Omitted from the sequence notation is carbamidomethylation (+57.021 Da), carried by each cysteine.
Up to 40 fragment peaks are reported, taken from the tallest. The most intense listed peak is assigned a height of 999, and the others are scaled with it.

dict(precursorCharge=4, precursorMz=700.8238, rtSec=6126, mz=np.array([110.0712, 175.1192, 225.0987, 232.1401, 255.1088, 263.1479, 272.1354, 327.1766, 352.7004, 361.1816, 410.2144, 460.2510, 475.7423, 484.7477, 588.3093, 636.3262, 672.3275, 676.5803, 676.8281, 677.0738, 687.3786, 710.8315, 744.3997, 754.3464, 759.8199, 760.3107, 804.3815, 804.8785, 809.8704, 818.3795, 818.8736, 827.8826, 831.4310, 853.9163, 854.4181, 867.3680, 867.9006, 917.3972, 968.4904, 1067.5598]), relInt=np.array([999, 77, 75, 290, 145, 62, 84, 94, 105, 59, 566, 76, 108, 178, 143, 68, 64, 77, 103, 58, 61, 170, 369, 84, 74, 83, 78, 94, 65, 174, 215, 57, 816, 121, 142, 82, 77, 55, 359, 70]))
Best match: DRPRQPS[Phospho]PSQSSDSQVHSGVQVEGR (0.90)
PTMs: phosphorylation on S7 | Error: -0.9 ppm | Intensity explained: 80% | Cleavages seen: 15 of 24
Peak annotations: Imm-H (110.0712) | y8 (831.4310) | b7-H3PO4^2+ (410.2144) | y7 (744.3997) | y9 (968.4904) | y2 (232.1401) | y9^2+ (484.7477) | b15-H3PO4^2+ (818.3795) | b13-H3PO4^2+ (710.8315) | b2-NH3 (255.1088) | y5 (588.3093) | y9-H2O^2+ (475.7423) | b5^2+ (327.1766) | b14-H3PO4^2+ (754.3464) | b2 (272.1354) | b15^2+ (867.3680) | y1 (175.1192) | y4 (460.2510) | int HS (225.0987) | b13^2+ (759.8199) | y10 (1067.5598) | b5-NH3 (636.3262) | b4^2+ (263.1479) | y6 (687.3786) | y3 (361.1816) | b7 (917.3972)

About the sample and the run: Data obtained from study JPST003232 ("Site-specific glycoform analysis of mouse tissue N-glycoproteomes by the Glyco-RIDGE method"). Source species: Mus musculus. Conditions of this sample: material: stomach. The digestion used trypsin. Note that the instrument was LTQ Orbitrap Velos.